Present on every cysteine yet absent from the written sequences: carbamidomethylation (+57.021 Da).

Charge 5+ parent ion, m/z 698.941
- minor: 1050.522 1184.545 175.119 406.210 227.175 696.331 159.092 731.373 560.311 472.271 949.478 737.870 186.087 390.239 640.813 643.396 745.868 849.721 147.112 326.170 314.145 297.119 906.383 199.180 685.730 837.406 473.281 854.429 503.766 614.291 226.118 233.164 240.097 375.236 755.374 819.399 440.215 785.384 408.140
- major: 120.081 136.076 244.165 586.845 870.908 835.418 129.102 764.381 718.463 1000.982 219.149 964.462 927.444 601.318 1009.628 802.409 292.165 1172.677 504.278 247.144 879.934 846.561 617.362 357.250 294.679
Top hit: YKNPLDAFEQGQVFLGNKEQGYEAYEDLPK
Estimated confidence: 99%
PTMs: none
Elemental formula: C159H232N38O51
Theoretical neutral mass: 3489.6729 Da
Cleavages seen: 18 of 29
From protein: Arf-GAP with dual PH domain-containing protein 2 (ADAP2, Q9NPF8)
Location: 290-319
Protein's organism: Homo sapiens
Observed mass: 3489.669 Da
Order not shown by the fragments: Y1-K2, P4-D6, E9-Q12, G16-Q20, G21-Y22
Fragment assignments: 147.112: y1 +K | 244.165: y2 +P | 357.250: y3 +L | 472.271: y4 +D | 601.318: y5 +E | 764.381: y6 +Y | 835.418: y7 +A | 964.462: y8 +E | 1184.545: y10 +GY | 870.908: y15^2+ | 927.444: y16^2+ +L | 1000.982: y17^2+ +F | 1050.522: y18^2+ +V | 292.165: b2 +YK | 406.210: b3 +N | 731.373: b6 +PLD | 802.409: b7 +A | 949.478: b8 +F | 696.331: b12^2+ | 745.868: b13^2+ +V | 819.399: b14^2+ +F | 129.102: y1-H2O | 186.087: int QG | 219.149: int VF-CO | 247.144: int VF | 314.145: int QGQ | 326.170: int PLD | 408.140: int YED | 440.215: int NPLD | 120.081: immonium F | 136.076: immonium Y

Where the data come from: The sample was obtained from Homo sapiens. Dissociation method: HCD.